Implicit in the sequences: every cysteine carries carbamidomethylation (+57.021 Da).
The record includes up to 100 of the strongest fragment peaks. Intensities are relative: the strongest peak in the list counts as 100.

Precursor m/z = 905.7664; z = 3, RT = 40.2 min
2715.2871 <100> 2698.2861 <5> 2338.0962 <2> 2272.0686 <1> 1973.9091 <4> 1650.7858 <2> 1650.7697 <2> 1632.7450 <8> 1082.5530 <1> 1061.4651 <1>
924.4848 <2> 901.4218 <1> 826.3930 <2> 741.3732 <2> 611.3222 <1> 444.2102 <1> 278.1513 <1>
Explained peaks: 278.1513 (y2+ +MK), 611.3222 (y5+ +YAV), 924.4848 (y8+ +EAL), 2272.0686 (y20+), 444.2102 (b4+), 741.3732 (b7+ +PSI), 1082.5530 (b10+ +LNN), 1973.9091 (b18-H2O+), 2715.2871 (precursor+)
Candidate: AEKDPSILNNPQN[Ammonia-loss]EEEEALYAVMK (long shot, 10%) / AEKDPSILN[Ammonia-loss]NPQNEEEEALYAVMK (long shot, 10%) / AEKDPSILNN[Ammonia-loss]PQNEEEEALYAVMK (long shot, 10%) / AEKDPSILNNPQ[Ammonia-loss]NEEEEALYAVMK (long shot, 5%)
Localization is not certain.

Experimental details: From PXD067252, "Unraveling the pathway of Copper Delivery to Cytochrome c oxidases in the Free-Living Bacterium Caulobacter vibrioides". Sample species: Caulobacter vibrioides NA1000. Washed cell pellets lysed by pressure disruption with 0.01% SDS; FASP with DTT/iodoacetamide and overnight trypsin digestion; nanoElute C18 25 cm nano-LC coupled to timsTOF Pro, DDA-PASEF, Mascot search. Conditions of this sample: strain: NA1000; material: whole cells. The digest was prepared with trypsin. Acquired on timsTOF Pro.